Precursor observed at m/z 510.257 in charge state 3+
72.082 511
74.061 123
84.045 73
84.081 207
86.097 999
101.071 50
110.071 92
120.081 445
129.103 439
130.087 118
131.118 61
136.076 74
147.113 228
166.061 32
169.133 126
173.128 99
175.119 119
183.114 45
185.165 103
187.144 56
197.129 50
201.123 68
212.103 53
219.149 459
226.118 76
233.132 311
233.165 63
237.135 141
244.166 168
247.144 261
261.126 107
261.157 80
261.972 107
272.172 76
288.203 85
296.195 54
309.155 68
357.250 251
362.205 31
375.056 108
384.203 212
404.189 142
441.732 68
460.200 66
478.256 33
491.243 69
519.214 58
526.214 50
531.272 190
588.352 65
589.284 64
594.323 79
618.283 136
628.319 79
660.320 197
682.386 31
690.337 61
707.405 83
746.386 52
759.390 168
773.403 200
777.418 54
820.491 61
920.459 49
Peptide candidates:
* VHFFPPNAQETNK (99%)
Mods: none; Molecular formula: C70H101N19O20; Calculated monoisotopic mass: 1527.7470 Da; Bond coverage: 9 of 12; From protein: Cytochrome b5 (TRIADDRAFT_38183, B3S6U7); Residues: 94-106; Neutral mass: 1527.749 Da
Peaks accounted for: 72.082 imm. V; 74.061 y1++; 84.045 imm. E-H2O; 84.081 imm. K-NH3; 101.071 imm. Q; 110.071 imm. H; 120.081 imm. F; 129.103 y1-H2O; 130.087 y1-NH3; 147.113 y1; 237.135 b2; 261.157 y2; 309.155 internal PPN; 362.205 y3; 384.203 b3; 491.243 y4; 531.272 b4; 628.319 b5; 690.337 y6

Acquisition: Sample: Trichoplax sp. H2. Sample details: material: whole animals. Digestion: trypsin. Note that the data were acquired on Q Exactive with HCD fragmentation.